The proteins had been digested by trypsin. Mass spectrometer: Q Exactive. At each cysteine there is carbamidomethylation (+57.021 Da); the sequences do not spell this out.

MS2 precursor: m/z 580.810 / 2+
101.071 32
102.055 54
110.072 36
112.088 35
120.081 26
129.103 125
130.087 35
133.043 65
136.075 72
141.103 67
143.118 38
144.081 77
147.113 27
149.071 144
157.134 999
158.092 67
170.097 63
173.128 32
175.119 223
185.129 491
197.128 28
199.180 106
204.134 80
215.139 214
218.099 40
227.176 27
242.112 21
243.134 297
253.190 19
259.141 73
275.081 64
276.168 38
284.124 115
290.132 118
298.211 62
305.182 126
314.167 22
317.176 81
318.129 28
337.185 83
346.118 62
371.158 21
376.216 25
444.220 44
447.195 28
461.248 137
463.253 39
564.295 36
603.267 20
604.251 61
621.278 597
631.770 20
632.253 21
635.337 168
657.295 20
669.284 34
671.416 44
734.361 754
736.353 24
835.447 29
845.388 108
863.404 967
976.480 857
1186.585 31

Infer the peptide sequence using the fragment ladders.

In neutral form, the 2+ precursor at m/z 580.810 has a mass of 1159.605 Da.

y ions: C-terminus first, starting mass water plus a proton (19.018):
y1 175.119: +156.101 = R
y2 276.168: +101.049 = T
y4 461.248: +185.080 = a gap (could be A + N, or G + Q, in either order)
y5 621.278: +160.030 = C(+57.02)
y6 734.361: +113.083 = L/I
y7 863.404: +129.043 = E
y8 976.480: +113.076 = L/I
Spacing between the final y ion and MH+: 184.13 = a gap (could be A + L/I, in either order)

b series, read from the N-terminus, beginning at a proton (1.007):
b2 185.129: +184.122 = a gap (could be A + L/I, in either order)
b3 298.211: +113.082 = L/I

That gives <184.122>LELC<185.080>TR; these steps do not settle the rest. L = Leu or Ile.

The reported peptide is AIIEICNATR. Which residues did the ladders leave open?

The gap of 184.122 is AI, calculated 184.121.
The gap of 185.080 is NA, calculated 185.080.
Total: 1159.602 Da calculated, 1159.605 Da from the precursor.

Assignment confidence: very strong, 99%
Fragment matches: y1 at 175.119, y2 at 276.168, y4 at 461.248, y5 at 621.278, y6 at 734.361, y7 at 863.404, y8 at 976.480, b2 at 185.129, b3 at 298.211, y1-NH3 at 158.092, y2-NH3 at 259.141, y4-NH3 at 444.220, y5-H2O at 603.267, y5-NH3 at 604.251, y7-H2O at 845.388, a2 at 157.134, internal II-CO at 199.180, internal IE-CO at 215.139, internal II at 227.176, internal IE at 243.134, internal CN at 275.081, internal CNA at 346.118, immonium E at 102.055, immonium R-NH3 at 112.088, immonium C(cam) at 133.043